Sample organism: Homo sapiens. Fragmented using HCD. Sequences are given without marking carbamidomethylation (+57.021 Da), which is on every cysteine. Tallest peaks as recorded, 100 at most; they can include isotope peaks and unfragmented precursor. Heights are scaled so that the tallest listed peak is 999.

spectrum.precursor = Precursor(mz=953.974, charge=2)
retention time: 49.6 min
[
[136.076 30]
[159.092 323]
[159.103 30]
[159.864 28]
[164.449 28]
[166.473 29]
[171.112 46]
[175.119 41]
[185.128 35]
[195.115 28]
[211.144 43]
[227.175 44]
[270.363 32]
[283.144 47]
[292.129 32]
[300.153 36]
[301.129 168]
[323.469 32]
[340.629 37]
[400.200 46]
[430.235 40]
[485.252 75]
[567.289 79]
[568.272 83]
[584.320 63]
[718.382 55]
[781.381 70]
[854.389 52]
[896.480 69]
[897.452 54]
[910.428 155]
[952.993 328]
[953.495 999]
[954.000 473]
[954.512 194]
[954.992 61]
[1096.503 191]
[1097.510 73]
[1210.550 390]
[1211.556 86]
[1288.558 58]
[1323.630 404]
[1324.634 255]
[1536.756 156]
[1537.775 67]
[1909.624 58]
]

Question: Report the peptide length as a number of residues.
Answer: Length: 15 residues.

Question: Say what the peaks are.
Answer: Imm-Y at 136.076 | Imm-W at 159.092 | b2 at 185.128 | WN internal at 301.129 | WNV internal at 400.200 | b4 at 485.252 | b5-NH3 at 567.289 | y4 at 568.272 | b5 at 584.320 | y6 at 781.381 | y7 at 910.428 | y8 at 1096.503 | y8 iso1 at 1097.510 | y9 at 1210.550 | y9 iso1 at 1211.556 | y10 at 1323.630 | y10 iso1 at 1324.634 | y12 at 1536.756

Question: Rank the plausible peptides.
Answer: AIWNVINWENVTERY (very strong, 99%)